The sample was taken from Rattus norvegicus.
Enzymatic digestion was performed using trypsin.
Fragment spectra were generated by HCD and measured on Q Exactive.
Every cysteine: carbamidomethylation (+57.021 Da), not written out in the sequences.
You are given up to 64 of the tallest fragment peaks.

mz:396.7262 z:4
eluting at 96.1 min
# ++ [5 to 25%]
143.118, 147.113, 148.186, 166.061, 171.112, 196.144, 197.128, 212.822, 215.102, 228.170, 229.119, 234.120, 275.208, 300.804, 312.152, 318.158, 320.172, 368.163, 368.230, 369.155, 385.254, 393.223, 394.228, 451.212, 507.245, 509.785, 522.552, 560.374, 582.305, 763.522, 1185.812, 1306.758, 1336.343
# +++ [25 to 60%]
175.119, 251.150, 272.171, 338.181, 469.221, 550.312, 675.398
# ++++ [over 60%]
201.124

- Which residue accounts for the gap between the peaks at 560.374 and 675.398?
  A difference of 115.024 is observed; it matches aspartate (D), residue mass 115.027.

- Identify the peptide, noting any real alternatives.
  LHSMIVDLDSVVKK
Confidence: confident, 99%

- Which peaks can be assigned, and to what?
  y_1 (147.113), b_2 (251.150), y_2 (275.208), b_3-H2O (320.172), b_3 (338.181), b_4-H2O (451.212), b_4 (469.221), y_5 (560.374), b_5 (582.305), y_6 (675.398)

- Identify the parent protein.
  MICOS complex subunit Mic60 (Immt, Q3KR86), residues 283 to 296.

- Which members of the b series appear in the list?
  b2, b3, b4 and b5.

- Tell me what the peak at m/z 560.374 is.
  m/z 560.374 is due to y_5, that is, the last 5 residues (SVVKK), charge 1+.

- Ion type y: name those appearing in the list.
  y1, y2, y5 and y6.